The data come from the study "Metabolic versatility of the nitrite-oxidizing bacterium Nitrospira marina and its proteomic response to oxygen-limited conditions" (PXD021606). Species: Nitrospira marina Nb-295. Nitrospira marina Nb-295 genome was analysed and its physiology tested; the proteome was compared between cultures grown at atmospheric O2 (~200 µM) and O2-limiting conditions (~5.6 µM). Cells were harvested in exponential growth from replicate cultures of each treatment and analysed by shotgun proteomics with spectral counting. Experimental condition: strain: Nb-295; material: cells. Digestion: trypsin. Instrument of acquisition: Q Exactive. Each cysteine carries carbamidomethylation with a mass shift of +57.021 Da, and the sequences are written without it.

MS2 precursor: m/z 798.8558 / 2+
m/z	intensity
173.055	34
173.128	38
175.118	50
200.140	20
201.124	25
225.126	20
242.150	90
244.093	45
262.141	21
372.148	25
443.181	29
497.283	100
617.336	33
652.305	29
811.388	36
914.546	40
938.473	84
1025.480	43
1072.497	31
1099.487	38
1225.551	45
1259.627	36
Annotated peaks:
262.141	y2+ +DK
811.388	y7+
1025.480	y9+ +DV
1225.551	y11+ +AE
173.055	b2+ +DG
244.093	b3+ +A
372.148	b4+ +Q
443.181	b5+ +A
Candidate peptides:
1. DGAQAEDVSFSVEDK, probability 0.99
Mods: none | Monoisotopic mass: 1595.6951 Da | Mass error: +1.2 ppm | Intensity explained: 31% | Backbone bonds with an ion: 7 of 14 | Measured neutral mass: 1595.697 Da | Order taken from the database: D1-G2, D7-V8, S9-E13, D14-K15